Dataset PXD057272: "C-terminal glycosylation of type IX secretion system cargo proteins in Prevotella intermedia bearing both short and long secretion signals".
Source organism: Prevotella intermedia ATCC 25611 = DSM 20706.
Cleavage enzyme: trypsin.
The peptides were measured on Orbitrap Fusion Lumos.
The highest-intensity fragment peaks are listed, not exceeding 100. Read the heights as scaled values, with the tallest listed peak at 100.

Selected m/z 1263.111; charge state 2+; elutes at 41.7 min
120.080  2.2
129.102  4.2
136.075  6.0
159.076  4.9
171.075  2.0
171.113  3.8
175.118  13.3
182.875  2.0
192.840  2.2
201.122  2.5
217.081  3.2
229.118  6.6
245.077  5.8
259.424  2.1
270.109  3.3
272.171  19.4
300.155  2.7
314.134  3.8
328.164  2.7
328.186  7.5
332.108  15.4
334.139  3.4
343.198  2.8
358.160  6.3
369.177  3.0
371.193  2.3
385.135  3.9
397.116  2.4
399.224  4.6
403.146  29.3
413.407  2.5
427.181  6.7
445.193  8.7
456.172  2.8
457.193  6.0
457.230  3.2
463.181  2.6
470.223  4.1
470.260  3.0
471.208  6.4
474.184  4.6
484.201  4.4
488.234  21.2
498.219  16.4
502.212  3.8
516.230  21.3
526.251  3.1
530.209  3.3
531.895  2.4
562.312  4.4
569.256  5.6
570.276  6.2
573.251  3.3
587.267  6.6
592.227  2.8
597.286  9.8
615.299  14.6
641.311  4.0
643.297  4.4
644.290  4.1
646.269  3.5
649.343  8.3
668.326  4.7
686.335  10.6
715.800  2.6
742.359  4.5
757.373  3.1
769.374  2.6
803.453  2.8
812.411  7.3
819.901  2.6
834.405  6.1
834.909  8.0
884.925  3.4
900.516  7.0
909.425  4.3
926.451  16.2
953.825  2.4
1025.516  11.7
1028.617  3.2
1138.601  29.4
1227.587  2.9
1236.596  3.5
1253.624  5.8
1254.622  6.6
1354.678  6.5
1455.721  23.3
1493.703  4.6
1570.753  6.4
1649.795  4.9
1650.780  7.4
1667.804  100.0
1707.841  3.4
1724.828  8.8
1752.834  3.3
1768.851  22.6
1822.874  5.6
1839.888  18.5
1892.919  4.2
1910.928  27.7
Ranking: {"ASEDLVAATPDTTDLVNYSGAMKR": "99%"}
PTMs: none | Chemical formula: C106H173N29O40S | Calculated monoisotopic mass: 2524.2115 Da | Intensity explained: 76% | Observed mass: 2524.207 Da | Order taken from the database: E3-D4, G20-K23
Ions assigned: 136.075 (immonium Y); 159.076 (b2); 171.113 (internal VA); 175.118 (y1); 201.122 (internal DL-CO); 217.081 (internal SE); 229.118 (internal DL); 245.077 (internal ED); 270.109 (b3-H2O); 314.134 (internal TPD); 328.186 (internal DLV); 332.108 (internal SED); 343.198 (internal VAAT); 358.160 (internal EDL); 385.135 (b4-H2O); 399.224 (internal DLVA); 403.146 (b4); 445.193 (internal SEDL); 457.230 (internal EDLV); 488.234 (a5); 498.219 (b5-H2O); 516.230 (b5); 530.209 (internal PDTTD); 562.312 (y5); 597.286 (b6-H2O); 615.299 (b6); 643.297 (internal PDTTDL); 649.343 (y6); 668.326 (b7-H2O); 686.335 (b7); 757.373 (b8); 812.411 (y7); 834.405 (y15 2+); 834.909 (y15 2+ M+1); 884.925 (y16 2+); 909.425 (y8-NH3); 926.451 (y8); 1025.516 (y9); 1138.601 (y10); 1227.587 (y23 2+); 1236.596 (y11-NH3); 1253.624 (y11); 1254.622 (y11 M+1); 1354.678 (y12); 1455.721 (y13); 1570.753 (y14); 1649.795 (y15-H2O); 1650.780 (y15-NH3); 1667.804 (y15); 1768.851 (y16); 1822.874 (y17-NH3); 1839.888 (y17); 1892.919 (y18-H2O); 1910.928 (y18)